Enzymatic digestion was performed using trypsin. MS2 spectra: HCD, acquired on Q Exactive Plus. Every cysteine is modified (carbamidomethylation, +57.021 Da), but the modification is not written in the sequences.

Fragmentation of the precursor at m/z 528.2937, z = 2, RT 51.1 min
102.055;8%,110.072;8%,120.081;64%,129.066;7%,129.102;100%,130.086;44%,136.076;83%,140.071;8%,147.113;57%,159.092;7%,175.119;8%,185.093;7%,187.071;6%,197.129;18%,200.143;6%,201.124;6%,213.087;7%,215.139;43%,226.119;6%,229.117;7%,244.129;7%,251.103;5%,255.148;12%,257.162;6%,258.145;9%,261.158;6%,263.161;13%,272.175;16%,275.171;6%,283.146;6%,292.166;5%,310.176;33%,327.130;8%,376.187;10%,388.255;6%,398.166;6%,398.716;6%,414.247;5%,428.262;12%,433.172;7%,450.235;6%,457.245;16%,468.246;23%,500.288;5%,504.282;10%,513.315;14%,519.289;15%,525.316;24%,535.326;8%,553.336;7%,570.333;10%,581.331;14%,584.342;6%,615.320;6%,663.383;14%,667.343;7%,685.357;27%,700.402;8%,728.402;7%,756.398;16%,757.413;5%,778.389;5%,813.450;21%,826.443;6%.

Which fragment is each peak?
a1+ = 102.055, imm(F) = 120.081, y1-H2O+ = 129.102, y1-NH3+ = 130.086, imm(Y) = 136.076, y1+ = 147.113, int. DI-CO = 201.124, a2+ = 215.139, int. DI = 229.117, int. KD = 244.129, int. IF = 261.158, y2-H2O+ = 292.166, y2+ = 310.176, int. DIF = 376.187, y6-NH3++ = 398.716, y3+ = 457.245, b4-H2O+ = 468.246, int. KDIF = 504.282, prec-H2O++ = 519.289, y4+ = 570.333, b5-H2O+ = 581.331, y5-H2O+ = 667.343, y5+ = 685.357, b6-H2O+ = 728.402, y6+ = 813.450

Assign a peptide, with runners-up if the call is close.
EIKDIFYK (99%)